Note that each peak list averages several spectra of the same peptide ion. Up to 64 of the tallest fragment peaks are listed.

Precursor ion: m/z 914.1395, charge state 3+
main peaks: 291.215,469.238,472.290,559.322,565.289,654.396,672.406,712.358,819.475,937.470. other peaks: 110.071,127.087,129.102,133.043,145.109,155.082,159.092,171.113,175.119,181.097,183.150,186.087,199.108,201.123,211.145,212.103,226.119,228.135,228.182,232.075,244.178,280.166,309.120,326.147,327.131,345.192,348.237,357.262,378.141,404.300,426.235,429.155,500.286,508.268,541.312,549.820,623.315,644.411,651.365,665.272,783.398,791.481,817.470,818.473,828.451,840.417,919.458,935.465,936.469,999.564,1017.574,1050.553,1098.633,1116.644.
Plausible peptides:
  (itraq4)-VLDSLFPTVQGGTC(cam)AIPGAFGC(cam)GK(itraq4) 0.99
Modified residues: an iTRAQ 4-plex tag on the N-terminus, carbamidomethylation on C14, carbamidomethylation on C22 and an iTRAQ 4-plex tag on K24; Elemental formula: C116[13C]6H194N30[15N]2O35S2; Explained intensity: 86%; Species: Plasmodium falciparum; Order not shown by the fragments: P7-T8, Q10-A15
What each peak is: 127.087 PG-CO internal, 133.043 imm. C(cam), 145.109 tag ion, 155.082 PG internal, 171.113 PT-CO internal, 181.097 PT-H2O internal, 183.150 IP-CO internal, 186.087 QG internal, 199.108 PT internal, 201.123 SL internal, 211.145 IP internal, 226.119 PGA internal, 228.135 VQ internal, 232.075 C(cam)A internal, 244.178 b1, 291.215 y1, 348.237 y2, 357.262 b2, 426.235 PTVQ internal, 469.238 y8²⁺, 472.290 b3, 508.268 y3, 541.312 b4-H2O, 559.322 b4, 565.289 y4, 644.411 a5, 654.396 b5-H2O, 672.406 b5, 712.358 y5, 783.398 y6, 791.481 a6, 819.475 b6, 840.417 y7, 937.470 y8, 999.564 b8-H2O, 1017.574 b8, 1050.553 y9, 1098.633 b9-H2O, 1116.644 b9

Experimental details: The material is from Plasmodium falciparum. Fragmentation technique: HCD.